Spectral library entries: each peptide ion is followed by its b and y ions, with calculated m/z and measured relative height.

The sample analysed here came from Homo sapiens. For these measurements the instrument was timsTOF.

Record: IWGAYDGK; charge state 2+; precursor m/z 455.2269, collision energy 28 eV
319.16		37 "y3"
357.19		22 "b3"
482.22		68 "y4"
553.26		15 "y5"
610.28		100 "y6"
763.34		15 "b7"
796.36		47 "y7"

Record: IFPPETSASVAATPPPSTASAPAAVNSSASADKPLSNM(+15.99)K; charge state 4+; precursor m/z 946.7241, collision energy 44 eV
474.74		74 "y8(2+)"
584.31		63 "b5"
705.36		100 "y6"
843.42		32 "b8"
853.92		55 "y17(2+)"
902.45		71 "y18(2+)"
948.48		30 "y8"
981.48		65 "y20(2+)"
1017.00		60 "y21(2+)"
1067.53		35 "y22(2+)"
1100.56		68 "b11"
1208.09		45 "y25(2+)"
1256.62		58 "y26(2+)"
1307.14		52 "y27(2+)"

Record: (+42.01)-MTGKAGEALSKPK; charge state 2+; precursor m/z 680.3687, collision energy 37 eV
332.13		98 "b3"
460.22		100 "b4"
531.26		97 "b5"
772.46		42 "y7"
829.48		83 "y8"
900.51		46 "y9"
901.44		21 "b9"
1213.62		26 "b12"

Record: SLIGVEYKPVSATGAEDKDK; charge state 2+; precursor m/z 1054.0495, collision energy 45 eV
599.34		98 "b6"
762.40		81 "b7"
1021.48		100 "y10"
1217.60		88 "y12"
1345.70		97 "y13"
1508.76		91 "y14"

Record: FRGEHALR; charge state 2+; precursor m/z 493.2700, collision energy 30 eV
288.20		37 "y2"
304.18		32 "b2"
359.24		100 "y3"
490.24		35 "b4"
496.30		28 "y4"
627.30		22 "b5"
682.36		42 "y6"
698.34		40 "b6"
811.42		23 "b7"
838.46		33 "y7"

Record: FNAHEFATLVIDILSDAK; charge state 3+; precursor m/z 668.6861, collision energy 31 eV
333.18		61 "y3"
420.21		77 "y4"
437.75		77 "y8(2+)"
516.25		84 "b9(2+)"
533.29		59 "y5"
599.26		100 "b5"
646.38		45 "y6"
679.84		34 "b12(2+)"
746.33		27 "b6"
761.40		34 "y7"
817.36		53 "b7"
874.49		40 "y8"
918.41		68 "b8"
973.56		75 "y9"
1031.49		28 "b9"
1086.64		76 "y10"
1130.56		55 "b10"
1358.67		29 "b12"

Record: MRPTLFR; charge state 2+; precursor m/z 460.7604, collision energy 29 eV
288.15		44 "b2"
322.19		71 "y2"
435.27		33 "y3"
486.25		50 "b4"
536.32		50 "y4"
599.33		40 "b5"
633.37		100 "y5"
746.40		71 "b6"

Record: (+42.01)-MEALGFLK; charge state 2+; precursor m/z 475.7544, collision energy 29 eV
260.20		66 "y2"
303.10		44 "b2"
374.14		76 "b3"
464.29		90 "y4"
544.24		58 "b5"
577.37		84 "y5"
648.41		67 "y6"
777.45		100 "y7"

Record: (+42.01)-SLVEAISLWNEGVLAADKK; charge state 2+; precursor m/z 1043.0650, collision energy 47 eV
243.13		4 "b2"
275.21		9 "y2"
342.20		24 "b3"
390.23		13 "y3"
461.27		17 "y4"
471.24		53 "b4"
532.31		18 "y5"
542.28		88 "b5"
645.39		17 "y6"
655.37		33 "b6"
742.40		10 "b7"
744.46		6 "y7"
801.48		9 "y8"
855.48		1 "b8"
930.53		8 "y9"
1041.56		5 "b9"
1044.57		100 "y10"
1155.60		1 "b10"
1230.65		19 "y11"
1284.65		3 "b11"
1341.67		1 "b12"
1343.73		6 "y12"
1430.76		11 "y13"
1440.74		1 "b13"
1543.85		4 "y14"
1553.82		1 "b14"
1614.89		3 "y15"
1624.86		1 "b15"

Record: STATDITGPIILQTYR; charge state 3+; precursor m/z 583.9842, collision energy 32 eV
260.12		48 "b3"
338.18		80 "y2"
361.17		28 "b4"
439.23		50 "y3"
476.20		28 "b5"
502.30		66 "y8(2+)"
530.81		69 "y9(2+)"
567.29		100 "y4"
589.28		31 "b6"
680.37		59 "y5"
747.35		27 "b8"
793.46		18 "y6"
844.40		15 "b9"
906.54		67 "y7"
1003.59		65 "y8"
1060.61		22 "y9"
1070.57		21 "b11"
1161.66		12 "y10"
1389.77		15 "y12"